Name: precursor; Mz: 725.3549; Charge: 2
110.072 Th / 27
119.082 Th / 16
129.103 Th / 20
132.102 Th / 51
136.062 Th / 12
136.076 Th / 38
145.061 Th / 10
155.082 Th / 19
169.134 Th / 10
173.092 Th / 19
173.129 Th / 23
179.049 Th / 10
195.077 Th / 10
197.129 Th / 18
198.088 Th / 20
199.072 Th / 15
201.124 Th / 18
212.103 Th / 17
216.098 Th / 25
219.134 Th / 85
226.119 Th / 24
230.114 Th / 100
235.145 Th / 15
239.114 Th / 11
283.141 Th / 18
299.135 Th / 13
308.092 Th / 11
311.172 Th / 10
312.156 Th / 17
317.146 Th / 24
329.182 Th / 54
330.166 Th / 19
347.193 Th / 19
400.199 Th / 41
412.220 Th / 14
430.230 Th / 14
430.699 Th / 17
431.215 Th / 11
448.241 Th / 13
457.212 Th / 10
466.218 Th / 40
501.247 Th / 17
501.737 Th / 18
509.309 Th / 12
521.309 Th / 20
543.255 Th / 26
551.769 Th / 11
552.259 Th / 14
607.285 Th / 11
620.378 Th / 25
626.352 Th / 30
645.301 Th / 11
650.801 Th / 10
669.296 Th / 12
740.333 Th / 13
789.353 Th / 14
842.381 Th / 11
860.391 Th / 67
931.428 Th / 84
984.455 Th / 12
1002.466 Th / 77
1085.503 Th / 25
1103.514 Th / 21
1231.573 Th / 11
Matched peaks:
132.102: y1
219.134: y2
347.193: y3
448.241: y4
400.199: b3
501.247: b4
645.301: b6
789.353: b8
860.391: b9
430.699: b9 2+
931.428: b10
466.218: b10 2+
1002.466: b11
501.737: b11 2+
1103.514: b12
552.259: b12 2+
1231.573: b13
201.124: y2-H2O
329.182: y3-H2O
330.166: y3-NH3
430.230: y4-H2O
431.215: y4-NH3
842.381: b9-H2O
457.212: b10-H2O 2+
984.455: b11-H2O
1085.503: b12-H2O
543.255: b12-H2O 2+
607.285: b13-H2O 2+
650.801: b14-H2O 2+
235.145: a2
145.061: int GS
155.082: int AT-H2O
173.092: int AT
198.088: int QS-H2O
212.103: int TQ-H2O
216.098: int QS
230.114: int TQ
239.114: int HT
299.135: int TQS-H2O
317.146: int TQS
110.072: H immonium
136.076: Y immonium
Interpretation: YVHTGSSGAAATQSL
Confidence in the match: very high, 99%
PTMs: none
Calculated monoisotopic mass: 1448.6896 Da
Precursor error: +3.9 ppm
Bonds covered: 10 of 14
Protein's organism: Mus musculus

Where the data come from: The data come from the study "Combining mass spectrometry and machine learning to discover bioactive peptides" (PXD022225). The sample comes from Mus musculus. These peptides were analyzed without prior protease digestion. Fragmentation = HCD.